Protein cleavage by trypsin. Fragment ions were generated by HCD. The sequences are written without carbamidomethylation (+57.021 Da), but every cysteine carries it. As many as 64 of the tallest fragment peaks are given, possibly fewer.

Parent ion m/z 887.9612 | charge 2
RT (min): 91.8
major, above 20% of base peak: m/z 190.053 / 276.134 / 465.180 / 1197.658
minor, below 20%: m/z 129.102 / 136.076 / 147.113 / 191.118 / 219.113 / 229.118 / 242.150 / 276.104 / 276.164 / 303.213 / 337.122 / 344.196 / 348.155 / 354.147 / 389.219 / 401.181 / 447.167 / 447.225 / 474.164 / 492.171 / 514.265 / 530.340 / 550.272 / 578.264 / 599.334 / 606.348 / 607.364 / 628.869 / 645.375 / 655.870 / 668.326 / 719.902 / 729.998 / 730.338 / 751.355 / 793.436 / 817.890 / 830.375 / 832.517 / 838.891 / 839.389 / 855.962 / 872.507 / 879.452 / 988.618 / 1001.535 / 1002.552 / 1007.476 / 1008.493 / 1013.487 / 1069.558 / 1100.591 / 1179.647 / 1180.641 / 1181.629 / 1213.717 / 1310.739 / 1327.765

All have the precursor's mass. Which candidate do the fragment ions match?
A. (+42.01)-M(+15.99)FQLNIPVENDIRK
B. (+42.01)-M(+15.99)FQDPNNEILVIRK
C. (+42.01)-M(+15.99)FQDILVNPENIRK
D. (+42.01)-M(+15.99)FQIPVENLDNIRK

Best fit: D

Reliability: secure
Annotated peaks: 147.113 -> y1, 303.213 -> y2, 530.340 -> y4, 645.375 -> y5, 1001.535 -> y8, 1100.591 -> y9, 1197.658 -> y10, 599.334 -> y10^2, 1310.739 -> y11, 655.870 -> y11^2, 719.902 -> y12^2, 793.436 -> y13^2, 190.053 -> b1, 337.122 -> b2, 465.180 -> b3, 578.264 -> b4, 129.102 -> y1-H2O, 1179.647 -> y10-H2O, 1180.641 -> y10-NH3, 401.181 -> b3-CH4SO, 447.167 -> b3-H2O, 514.265 -> b4-CH4SO, 550.272 -> a4, 855.962 -> parent-CH4SO^2, 879.452 -> parent-NH3^2, 229.118 -> internal VE, 242.150 -> internal QI, 276.134 -> internal FQ, 389.219 -> internal FQI, 668.326 -> internal PVENLD